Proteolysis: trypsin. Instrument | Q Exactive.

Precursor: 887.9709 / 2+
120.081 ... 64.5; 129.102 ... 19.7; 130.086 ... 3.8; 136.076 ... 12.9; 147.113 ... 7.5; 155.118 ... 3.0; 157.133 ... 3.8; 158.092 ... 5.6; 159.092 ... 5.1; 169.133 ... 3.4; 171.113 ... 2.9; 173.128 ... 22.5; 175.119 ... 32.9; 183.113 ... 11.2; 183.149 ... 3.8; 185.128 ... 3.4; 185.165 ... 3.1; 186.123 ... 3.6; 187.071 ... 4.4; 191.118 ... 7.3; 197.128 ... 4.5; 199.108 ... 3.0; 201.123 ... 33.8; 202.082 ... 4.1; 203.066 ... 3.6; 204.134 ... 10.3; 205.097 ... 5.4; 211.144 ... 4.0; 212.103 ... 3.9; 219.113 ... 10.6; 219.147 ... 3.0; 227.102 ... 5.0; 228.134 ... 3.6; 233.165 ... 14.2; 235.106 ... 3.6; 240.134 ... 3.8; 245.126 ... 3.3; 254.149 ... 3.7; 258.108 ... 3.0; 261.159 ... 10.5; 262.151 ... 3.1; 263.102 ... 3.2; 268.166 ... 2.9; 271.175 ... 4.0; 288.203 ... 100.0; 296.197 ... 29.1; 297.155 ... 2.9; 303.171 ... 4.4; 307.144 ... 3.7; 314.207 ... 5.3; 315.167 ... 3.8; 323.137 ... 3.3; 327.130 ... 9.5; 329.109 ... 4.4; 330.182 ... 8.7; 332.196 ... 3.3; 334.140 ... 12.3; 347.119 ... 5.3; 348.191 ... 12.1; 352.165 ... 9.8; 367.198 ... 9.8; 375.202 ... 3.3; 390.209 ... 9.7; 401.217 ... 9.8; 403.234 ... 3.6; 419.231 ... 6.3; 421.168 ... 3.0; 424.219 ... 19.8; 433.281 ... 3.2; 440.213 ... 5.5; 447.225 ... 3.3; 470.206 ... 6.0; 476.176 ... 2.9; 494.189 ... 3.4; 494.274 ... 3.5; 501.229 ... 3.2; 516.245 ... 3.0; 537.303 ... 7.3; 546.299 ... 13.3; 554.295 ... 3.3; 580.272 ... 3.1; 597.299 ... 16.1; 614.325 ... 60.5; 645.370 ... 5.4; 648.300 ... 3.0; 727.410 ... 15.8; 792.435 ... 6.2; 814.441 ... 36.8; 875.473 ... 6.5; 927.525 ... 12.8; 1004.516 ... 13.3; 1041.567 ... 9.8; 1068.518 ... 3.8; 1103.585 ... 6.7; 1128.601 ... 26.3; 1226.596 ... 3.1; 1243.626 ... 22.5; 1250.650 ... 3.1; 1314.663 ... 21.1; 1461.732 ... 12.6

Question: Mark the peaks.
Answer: 175.119 -> y1 +R, 288.203 -> y2 +L, 614.325 -> y5 +PND, 727.410 -> y6 +L, 814.441 -> y7 +S, 927.525 -> y8 +L, 1041.567 -> y9 +N, 1128.601 -> y10 +S, 1243.626 -> y11 +D, 1314.663 -> y12 +A, 1461.732 -> y13 +F, 201.123 -> b2 +IS, 314.207 -> b3 +I, 158.092 -> y1-17, 271.175 -> y2-17, 597.299 -> y5-17, 1226.596 -> y11-17, 183.113 -> b2-18, 296.197 -> b3-18, 173.128 -> a2, 183.149 -> int LP-28, 187.071 -> int AD, 191.118 -> int FA-28, 202.082 -> int SN, 203.066 -> int DS, 211.144 -> int LP, 212.103 -> int PN, 219.113 -> int FA, 228.134 -> int NL, 233.165 -> int IF-28, 261.159 -> int IF, 297.155 -> int SNL-18, 315.167 -> int SNL, 327.130 -> int PND, 330.182 -> int SIF-18, 332.196 -> int IFA, 334.140 -> int FAD, 348.191 -> int SIF, 419.231 -> int SIFA, 421.168 -> int FADS, 440.213 -> int LPND, 447.225 -> int IFAD, 120.081 -> imm(F)

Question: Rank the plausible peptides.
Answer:
1. ISIFADSNLSLPNDLR (0.99)

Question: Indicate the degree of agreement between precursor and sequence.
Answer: The error is +0.6 ppm, given a calculated m/z of 887.9703.

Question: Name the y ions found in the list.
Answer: y1, y2, y5, y6, y7, y8, y9, y10, y11, y12 and y13.